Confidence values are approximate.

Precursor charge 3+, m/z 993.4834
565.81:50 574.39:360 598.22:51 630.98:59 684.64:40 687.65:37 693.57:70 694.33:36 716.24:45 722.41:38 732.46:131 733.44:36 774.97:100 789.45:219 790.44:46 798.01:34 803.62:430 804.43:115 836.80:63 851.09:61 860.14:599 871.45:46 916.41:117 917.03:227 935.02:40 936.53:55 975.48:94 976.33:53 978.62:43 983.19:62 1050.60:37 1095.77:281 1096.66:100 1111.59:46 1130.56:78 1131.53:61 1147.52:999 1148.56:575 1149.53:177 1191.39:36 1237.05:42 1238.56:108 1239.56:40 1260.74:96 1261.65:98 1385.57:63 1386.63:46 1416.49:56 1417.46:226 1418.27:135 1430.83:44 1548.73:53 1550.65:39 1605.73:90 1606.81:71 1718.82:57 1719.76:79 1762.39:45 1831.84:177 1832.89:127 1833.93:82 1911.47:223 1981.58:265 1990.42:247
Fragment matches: {"y7": 732.46, "y8": 789.45, "y9": 936.53, "y10": 1050.60, "y11": 1147.52, "y11++": 574.39, "y12": 1260.74, "y12++": 630.98, "y13++": 687.65, "y14": 1430.83, "y17++": 935.02, "y22++": 1191.39, "b6": 598.22, "b12": 1238.56, "b13": 1385.57, "b13++": 693.57, "b14": 1548.73, "b14++": 774.97, "b15": 1605.73, "b15++": 803.62, "b16": 1718.82, "b16++": 860.14, "b17": 1831.84, "b17++": 916.41, "b20++": 1095.77, "y11-NH3": 1130.56, "b16-H2O++": 851.09, "y7 isotope": 733.44, "y8 isotope": 790.44, "y11-NH3 isotope": 1131.53, "y11 isotope": 1148.56, "b12 isotope": 1239.56, "b13 isotope": 1386.63, "b15 isotope": 1606.81, "b17 isotope": 1832.89}
Potential peptides:
#1 GN(-17.03)DQEAKDGVLQFYGLLPNFGPGAM(+15.99)NVK 50%
#2 GNDQ(-17.03)EAKDGVLQFYGLLPNFGPGAM(+15.99)NVK 10%
#3 another sequence or form 40%
The fragments leave the site open.
Neutral mass: 2977.428 Da

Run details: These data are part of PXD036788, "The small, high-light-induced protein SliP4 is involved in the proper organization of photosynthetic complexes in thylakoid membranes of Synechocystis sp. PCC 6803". Sample organism: Synechocystis sp. PCC 6803. Proteins were digested with trypsin. Note that the instrument was LTQ Orbitrap Velos. Fragment tolerance: 0.5 m/z.